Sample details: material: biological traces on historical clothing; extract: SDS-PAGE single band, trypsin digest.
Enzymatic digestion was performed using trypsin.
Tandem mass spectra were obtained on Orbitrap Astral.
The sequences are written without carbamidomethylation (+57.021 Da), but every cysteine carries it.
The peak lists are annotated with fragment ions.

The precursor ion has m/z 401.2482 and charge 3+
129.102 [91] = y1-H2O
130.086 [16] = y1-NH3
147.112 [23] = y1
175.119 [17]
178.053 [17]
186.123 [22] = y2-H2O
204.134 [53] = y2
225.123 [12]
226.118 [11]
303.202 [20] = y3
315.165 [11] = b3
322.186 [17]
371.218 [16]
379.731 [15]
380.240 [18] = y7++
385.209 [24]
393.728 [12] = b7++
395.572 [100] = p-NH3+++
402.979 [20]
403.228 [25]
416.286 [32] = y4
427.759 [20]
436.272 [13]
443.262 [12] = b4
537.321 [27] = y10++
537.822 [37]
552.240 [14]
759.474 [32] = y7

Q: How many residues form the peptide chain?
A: 11 amino acid residues.

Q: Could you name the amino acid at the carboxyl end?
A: Lysine (K).

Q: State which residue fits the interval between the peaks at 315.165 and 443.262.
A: That is a gap of 128.097, so it matches lysine (K) (residue mass 128.095).

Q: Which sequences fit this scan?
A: KADKPFVLVGK, 0.99

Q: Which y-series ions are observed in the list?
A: y1, y2, y3, y4, y7 and y10.

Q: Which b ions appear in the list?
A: b3, b4 and b7.

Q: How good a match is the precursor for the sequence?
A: Calculated m/z: 401.2483; error: -0.2 ppm.

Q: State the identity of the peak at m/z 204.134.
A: Peak at m/z 204.134, assigned y2: the last 2 residues (GK), charge 1+.